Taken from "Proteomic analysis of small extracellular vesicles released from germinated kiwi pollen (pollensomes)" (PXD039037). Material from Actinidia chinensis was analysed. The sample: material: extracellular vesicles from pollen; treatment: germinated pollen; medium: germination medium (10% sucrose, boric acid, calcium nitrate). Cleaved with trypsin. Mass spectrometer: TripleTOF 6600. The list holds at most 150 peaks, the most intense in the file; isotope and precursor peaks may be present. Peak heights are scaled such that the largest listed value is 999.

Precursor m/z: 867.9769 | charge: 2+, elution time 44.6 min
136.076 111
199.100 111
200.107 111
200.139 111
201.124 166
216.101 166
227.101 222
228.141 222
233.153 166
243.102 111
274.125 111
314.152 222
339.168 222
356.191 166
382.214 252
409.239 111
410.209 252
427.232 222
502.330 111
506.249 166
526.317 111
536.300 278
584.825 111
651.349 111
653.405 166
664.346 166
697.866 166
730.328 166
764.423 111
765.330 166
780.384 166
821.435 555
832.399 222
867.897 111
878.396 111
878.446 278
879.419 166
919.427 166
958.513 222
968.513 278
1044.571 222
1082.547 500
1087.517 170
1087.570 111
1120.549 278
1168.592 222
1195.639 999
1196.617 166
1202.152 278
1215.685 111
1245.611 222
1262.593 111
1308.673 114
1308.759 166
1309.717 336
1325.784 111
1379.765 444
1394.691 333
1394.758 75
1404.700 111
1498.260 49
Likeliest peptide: LNQALINFGLDFLEK
Estimated confidence: 99%
Modifications: none; Monoisotopic mass: 1733.9352 Da; Share of listed intensity explained: 36%; Bonds covered: 9 of 14; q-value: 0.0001
Peak identities: 200.139 is a2, 339.168 is b3-NH3, 356.191 is b3, 410.209 is b4-NH3, 427.232 is b4, 536.300 is y4, 651.349 is y5, 653.405 is b6, 764.423 is y6, 821.435 is y7, 968.513 is y8, 1082.547 is y9, 1195.639 is y10, 1379.765 is y12